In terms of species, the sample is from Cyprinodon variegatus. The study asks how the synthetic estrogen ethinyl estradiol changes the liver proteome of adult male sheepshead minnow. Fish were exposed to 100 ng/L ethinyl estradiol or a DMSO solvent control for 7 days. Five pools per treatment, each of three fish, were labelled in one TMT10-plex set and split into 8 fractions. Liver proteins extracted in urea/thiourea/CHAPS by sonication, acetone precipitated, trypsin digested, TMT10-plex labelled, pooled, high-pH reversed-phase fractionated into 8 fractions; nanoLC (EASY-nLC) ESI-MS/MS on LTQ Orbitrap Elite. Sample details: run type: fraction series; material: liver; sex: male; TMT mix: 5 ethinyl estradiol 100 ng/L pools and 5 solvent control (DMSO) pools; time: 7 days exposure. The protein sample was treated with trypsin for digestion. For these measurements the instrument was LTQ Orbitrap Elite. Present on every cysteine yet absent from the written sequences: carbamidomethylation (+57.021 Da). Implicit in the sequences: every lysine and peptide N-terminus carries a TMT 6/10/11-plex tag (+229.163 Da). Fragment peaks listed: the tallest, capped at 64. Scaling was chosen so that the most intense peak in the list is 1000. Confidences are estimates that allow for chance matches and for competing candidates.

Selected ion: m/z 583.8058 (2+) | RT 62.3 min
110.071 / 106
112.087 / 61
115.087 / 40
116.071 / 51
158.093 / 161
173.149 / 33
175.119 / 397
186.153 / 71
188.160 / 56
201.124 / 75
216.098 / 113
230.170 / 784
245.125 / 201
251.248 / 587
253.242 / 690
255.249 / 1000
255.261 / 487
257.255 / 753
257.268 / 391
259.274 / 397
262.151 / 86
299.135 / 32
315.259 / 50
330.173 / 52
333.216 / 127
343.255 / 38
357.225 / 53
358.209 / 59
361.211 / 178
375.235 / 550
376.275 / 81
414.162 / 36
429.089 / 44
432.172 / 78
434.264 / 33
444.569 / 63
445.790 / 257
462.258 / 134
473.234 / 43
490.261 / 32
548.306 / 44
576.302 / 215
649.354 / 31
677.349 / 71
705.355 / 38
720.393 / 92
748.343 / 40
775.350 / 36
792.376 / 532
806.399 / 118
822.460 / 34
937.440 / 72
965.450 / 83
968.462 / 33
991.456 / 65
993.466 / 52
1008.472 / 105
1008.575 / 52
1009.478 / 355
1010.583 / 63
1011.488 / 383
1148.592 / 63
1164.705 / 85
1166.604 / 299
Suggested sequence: MTNTDLSR
P(correct): 99%
Competing matches: -
Mods: only the fixed ones
Elemental formula: C44[13C]4H84N13[15N]O17S
Calculated monoisotopic mass: 1165.5964 Da
Share of listed intensity explained: 38%
Cleavages seen: 7 of 7
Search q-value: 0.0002
What each peak is:
  112.087 imm(R-NH3)
  158.093 y1-NH3
  175.119 y1
  230.170 tag ion
  245.125 y2-NH3
  262.151 y2
  333.216 a1
  357.225 y3-H2O
  358.209 y3-NH3
  361.211 b1
  375.235 y3
  432.172 int TNTD
  434.264 a2
  462.258 b2
  473.234 y4-NH3
  490.261 y4
  548.306 a3
  576.302 b3
  649.354 a4
  677.349 b4
  705.355 y6
  775.350 b5-NH3
  792.376 b5
  806.399 y7
  1166.604 prec